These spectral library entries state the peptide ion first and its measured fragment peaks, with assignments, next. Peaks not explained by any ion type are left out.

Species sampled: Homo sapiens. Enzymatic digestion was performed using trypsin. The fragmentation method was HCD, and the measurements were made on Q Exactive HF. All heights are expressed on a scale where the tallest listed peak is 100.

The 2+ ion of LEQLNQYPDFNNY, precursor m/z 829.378
1) 136.076:100 = imm(Y)
2) 120.081:77 = imm(F)
3) 371.193:62 = b(3)
4) 769.317:44 = y(6)
5) 752.289:38 = y(6)-NH3
6) 213.087:36 = internal PD
7) 474.197:31 = internal PDFN
8) 243.134:28 = b(2)
9) 243.108:24 = internal NQ
10) 588.243:24 = internal PDFNN
11) 356.193:24 = internal QLN
12) 215.139:24 = a(2)
13) 360.154:23 = internal PDF
14) 242.150:22 = internal QL
15) 279.098:21 = y(2)-NH3
16) 185.092:20 = internal PD-CO
17) 228.134:20 = internal LN
18) 296.124:19 = y(2)
19) 393.141:17 = y(3)-NH3
20) 182.081:16 = y(1)
21) 872.416:15 = b(7)-NH3
22) 709.356:15 = b(6)-NH3
23) 726.381:14 = b(6)
Match confidence: near certain, 99%

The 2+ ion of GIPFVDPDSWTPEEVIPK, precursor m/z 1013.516
1) 459.224:100 = internal PFVD
2) 244.166:86 = y(2)
3) 1397.698:69 = y(12)
4) 811.456:38 = y(7)
5) 344.198:28 = internal PFV
6) 1513.735:24 = y(13) iso1
7) 1512.721:22 = y(13)
8) 147.113:20 = y(1)
9) 455.213:20 = internal PEEV
10) 568.298:17 = internal PEEVI
11) 268.166:16 = b(3)
12) 129.102:15 = y(1)-H2O
13) 120.081:14 = imm(F)
14) 143.118:13 = a(2)
15) 1185.625:12 = y(10)
16) 357.250:12 = y(3)
17) 587.248:11 = internal PDSWT
18) 912.502:11 = y(8)
19) 356.146:11 = internal PEE
20) 226.155:10 = y(2)-H2O
Match confidence: near certain, 99%